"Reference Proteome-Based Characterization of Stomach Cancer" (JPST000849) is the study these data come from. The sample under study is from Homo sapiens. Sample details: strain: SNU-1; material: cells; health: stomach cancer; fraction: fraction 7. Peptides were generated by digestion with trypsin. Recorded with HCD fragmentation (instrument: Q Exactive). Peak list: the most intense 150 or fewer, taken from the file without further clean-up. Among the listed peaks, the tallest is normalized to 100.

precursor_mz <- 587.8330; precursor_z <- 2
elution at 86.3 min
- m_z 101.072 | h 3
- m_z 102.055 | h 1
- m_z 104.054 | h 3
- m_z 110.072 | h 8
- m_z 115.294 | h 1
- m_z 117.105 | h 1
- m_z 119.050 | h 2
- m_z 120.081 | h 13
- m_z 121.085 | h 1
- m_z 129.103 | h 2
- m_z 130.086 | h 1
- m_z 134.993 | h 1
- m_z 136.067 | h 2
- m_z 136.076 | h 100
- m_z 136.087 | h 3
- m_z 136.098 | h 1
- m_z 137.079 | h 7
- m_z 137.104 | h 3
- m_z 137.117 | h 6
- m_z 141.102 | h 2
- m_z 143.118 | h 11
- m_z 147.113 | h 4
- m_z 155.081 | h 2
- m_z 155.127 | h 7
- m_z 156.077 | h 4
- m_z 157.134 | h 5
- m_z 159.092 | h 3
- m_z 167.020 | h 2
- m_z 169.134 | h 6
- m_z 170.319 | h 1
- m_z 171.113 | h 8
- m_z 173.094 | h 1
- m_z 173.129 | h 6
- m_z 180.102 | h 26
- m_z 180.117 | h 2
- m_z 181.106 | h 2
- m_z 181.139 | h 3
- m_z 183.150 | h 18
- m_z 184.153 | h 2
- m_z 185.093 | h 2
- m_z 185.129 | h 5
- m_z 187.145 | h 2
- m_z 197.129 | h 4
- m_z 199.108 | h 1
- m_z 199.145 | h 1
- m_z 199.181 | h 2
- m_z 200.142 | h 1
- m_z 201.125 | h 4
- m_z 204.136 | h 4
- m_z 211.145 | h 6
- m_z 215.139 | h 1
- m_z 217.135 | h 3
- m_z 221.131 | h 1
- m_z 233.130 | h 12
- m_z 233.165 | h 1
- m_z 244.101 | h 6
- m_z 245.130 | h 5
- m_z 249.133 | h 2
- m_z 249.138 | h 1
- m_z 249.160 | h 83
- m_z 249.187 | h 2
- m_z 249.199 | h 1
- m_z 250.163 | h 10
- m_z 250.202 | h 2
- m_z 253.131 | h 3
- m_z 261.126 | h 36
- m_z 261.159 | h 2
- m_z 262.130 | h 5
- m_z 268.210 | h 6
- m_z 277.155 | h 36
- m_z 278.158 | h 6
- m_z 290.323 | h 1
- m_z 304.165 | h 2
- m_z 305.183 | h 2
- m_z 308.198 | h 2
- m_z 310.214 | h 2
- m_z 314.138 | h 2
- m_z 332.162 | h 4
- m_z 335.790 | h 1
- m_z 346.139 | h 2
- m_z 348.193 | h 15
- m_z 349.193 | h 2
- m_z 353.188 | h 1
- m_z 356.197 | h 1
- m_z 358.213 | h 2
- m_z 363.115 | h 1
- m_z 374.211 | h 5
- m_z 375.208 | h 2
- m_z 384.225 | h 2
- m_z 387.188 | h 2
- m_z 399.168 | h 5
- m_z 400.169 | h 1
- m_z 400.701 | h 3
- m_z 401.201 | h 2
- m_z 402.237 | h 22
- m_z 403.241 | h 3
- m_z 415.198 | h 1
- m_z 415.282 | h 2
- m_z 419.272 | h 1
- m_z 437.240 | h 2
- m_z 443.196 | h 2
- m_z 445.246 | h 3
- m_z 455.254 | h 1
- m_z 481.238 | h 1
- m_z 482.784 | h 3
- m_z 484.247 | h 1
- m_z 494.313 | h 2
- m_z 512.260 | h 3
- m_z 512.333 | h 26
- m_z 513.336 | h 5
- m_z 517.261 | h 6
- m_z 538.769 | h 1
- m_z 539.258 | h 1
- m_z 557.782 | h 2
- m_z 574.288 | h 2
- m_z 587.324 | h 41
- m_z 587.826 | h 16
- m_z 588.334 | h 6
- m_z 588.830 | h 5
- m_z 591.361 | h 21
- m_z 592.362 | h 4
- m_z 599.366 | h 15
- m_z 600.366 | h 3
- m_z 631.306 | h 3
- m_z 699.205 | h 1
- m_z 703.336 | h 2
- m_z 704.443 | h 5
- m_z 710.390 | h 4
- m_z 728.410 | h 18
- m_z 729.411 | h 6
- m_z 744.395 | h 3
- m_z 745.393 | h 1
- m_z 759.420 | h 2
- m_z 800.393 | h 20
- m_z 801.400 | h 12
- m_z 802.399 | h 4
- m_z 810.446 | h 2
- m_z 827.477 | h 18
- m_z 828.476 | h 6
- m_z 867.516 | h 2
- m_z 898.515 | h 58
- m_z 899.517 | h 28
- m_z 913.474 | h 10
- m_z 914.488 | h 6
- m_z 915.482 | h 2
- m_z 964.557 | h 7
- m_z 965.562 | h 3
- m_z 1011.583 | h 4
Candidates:
* YLAVESPFLK[Label:13C(6)15N(2)]	99%
Elemental formula: C51[13C]6H87N9[15N]2O15 | Monoisotopic mass: 1173.6525 Da | Bonds covered: 8 of 9 | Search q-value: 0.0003 | Source protein: Carnitine O-palmitoyltransferase 1, liver isoform (CPT1A, P50416) | Residues: 666-675 | Taxon: Homo sapiens | Precursor neutral mass: 1173.651 Da | Residues whose order the peaks leave open: Y1-L2
Identified fragments:
* 136.076 = immonium Y
* 249.160 = a2
* 898.515 = y8
* 277.155 = b2
* 899.517 = y8+i
* 512.333 = y4
* 728.410 = y6
* 827.477 = y7
* 599.366 = y5
* 348.193 = b3
* 120.081 = immonium F
* 143.118 = int AV-CO
* 250.163 = a2+i
* 171.113 = int AV
* 137.079 = immonium Y+i
* 155.127 = y1
* 278.158 = b2+i
* 828.476 = y7+i
* 137.117 = y1-H2O
* 729.411 = y6+i
* 268.210 = y2
* 245.130 = int PF
* 185.129 = int LA
* 513.336 = y4+i
* 157.134 = int LA-CO
* 710.390 = y6-H2O
* 332.162 = int SPF
* 217.135 = int PF-CO
* 600.366 = y5+i
* 445.246 = int SPFL
* 349.193 = b3+i
* 415.282 = y3
* 358.213 = int PFL
* 185.093 = int SP
* 261.159 = int FL
* 810.446 = y7-NH3
* 387.188 = int AVES
* 250.202 = y2-H2O
* 314.138 = int ESP
* 121.085 = immonium F+i
* 102.055 = immonium E
* 233.165 = int FL-CO
* 356.197 = y6-NH3²⁺